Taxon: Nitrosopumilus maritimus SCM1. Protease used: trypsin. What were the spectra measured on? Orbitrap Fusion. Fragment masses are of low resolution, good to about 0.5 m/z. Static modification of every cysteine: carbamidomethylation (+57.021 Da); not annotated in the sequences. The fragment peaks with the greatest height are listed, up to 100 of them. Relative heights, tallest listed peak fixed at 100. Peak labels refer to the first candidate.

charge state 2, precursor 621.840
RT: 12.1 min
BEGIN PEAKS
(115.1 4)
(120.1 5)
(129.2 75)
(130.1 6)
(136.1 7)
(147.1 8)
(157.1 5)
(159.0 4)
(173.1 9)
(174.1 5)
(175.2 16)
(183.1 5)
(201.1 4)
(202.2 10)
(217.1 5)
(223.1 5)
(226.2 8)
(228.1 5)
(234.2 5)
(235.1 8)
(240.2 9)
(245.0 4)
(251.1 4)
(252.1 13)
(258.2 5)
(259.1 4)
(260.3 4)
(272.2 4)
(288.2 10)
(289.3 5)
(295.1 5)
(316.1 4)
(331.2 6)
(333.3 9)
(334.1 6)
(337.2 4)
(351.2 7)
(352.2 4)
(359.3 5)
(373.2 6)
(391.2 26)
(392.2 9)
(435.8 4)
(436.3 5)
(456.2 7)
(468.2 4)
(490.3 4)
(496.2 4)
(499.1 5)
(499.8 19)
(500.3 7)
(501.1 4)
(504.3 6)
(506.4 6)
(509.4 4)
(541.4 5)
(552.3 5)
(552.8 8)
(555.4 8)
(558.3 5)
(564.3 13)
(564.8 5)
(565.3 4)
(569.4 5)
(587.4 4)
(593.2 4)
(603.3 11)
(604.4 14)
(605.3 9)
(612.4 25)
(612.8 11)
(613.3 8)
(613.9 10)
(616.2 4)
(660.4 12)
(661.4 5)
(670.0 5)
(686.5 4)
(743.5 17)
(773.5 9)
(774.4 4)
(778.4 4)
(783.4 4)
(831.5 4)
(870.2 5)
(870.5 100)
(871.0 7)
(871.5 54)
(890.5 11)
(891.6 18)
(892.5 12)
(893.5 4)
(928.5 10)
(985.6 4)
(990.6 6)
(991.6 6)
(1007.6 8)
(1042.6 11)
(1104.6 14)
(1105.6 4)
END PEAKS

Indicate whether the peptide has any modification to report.
No.

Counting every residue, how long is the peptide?
Its length is 11 residues.

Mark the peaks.
y_1 +R 175.2 | y_3 +SE 391.2 | y_4 +I 504.3 | y_5 +V 603.3 | y_6 +G 660.4 | y_7 +I 773.5 | y_8 +P 870.5 | y_9++ +K 499.8 | y_10++ +E 564.3 | b_2 +DE 245.0 | a_2 217.1 | a_6 612.4 | parent-H2O++ 612.8 | y_3 isotope 392.2 | y_6 isotope 661.4 | y_7 isotope 774.4

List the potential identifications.
#1 DEKPIGVISER [99%]

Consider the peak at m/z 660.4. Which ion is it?
The ion at m/z 660.4 is y_6, corresponding to the last 6 residues (GVISER), charge 1+.